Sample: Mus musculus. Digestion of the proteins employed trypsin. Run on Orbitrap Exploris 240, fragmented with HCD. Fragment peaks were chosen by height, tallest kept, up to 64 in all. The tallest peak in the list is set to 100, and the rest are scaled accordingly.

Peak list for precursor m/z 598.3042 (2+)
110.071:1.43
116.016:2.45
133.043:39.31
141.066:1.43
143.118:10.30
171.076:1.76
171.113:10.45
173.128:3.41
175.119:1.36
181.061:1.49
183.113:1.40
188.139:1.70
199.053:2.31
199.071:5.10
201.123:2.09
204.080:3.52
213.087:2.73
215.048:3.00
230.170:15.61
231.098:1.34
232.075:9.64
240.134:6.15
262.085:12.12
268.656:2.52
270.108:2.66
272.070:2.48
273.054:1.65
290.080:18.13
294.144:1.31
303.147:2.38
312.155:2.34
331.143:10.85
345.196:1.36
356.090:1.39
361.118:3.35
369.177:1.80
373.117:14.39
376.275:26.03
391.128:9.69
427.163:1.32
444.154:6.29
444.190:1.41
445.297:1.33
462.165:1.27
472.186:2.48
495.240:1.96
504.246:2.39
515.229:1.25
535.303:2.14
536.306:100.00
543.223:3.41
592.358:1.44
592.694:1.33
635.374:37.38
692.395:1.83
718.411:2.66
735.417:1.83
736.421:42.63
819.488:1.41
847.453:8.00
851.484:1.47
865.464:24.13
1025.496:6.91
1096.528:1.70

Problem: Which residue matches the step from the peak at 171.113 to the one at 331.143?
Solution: A residue mass of 160.031, that of cysteine (C) with carbamidomethylation, matches the observed gap of 160.030.

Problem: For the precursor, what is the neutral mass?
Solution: It is 1194.594 Da, since (m/z − 1.00728) × 2 gives that value.

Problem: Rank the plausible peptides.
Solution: VAC[Carbamidomethyl]ETVC[Carbamidomethyl]K[TMT6plex]
Match confidence: near certain
Competing matches: none

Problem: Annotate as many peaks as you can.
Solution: 376.28 -> y1; 536.31 -> y2; 635.37 -> y3; 736.42 -> y4; 865.46 -> y5; 1025.50 -> y6; 1096.53 -> y7; 171.11 -> b2; 331.14 -> b3; 718.41 -> y4-H2O; 847.45 -> y5-H2O; 504.25 -> y6-H2O^2; 543.22 -> b5-H2O; 143.12 -> a2; 303.15 -> a3; 173.13 -> internal TV-CO; 183.11 -> internal TV-H2O; 201.12 -> internal TV; 204.08 -> internal AC[Carbamidomethyl]-CO; 213.09 -> internal ET-H2O; 231.10 -> internal ET; 232.08 -> internal AC[Carbamidomethyl]; 262.09 -> internal C[Carbamidomethyl]E-CO; 272.07 -> internal C[Carbamidomethyl]E-H2O; 290.08 -> internal C[Carbamidomethyl]E; 361.12 -> internal AC[Carbamidomethyl]E; 373.12 -> internal C[Carbamidomethyl]ET-H2O; 391.13 -> internal C[Carbamidomethyl]ET; 462.17 -> internal AC[Carbamidomethyl]ET; 133.04 -> Imm-C(cam); 230.17 -> whole tag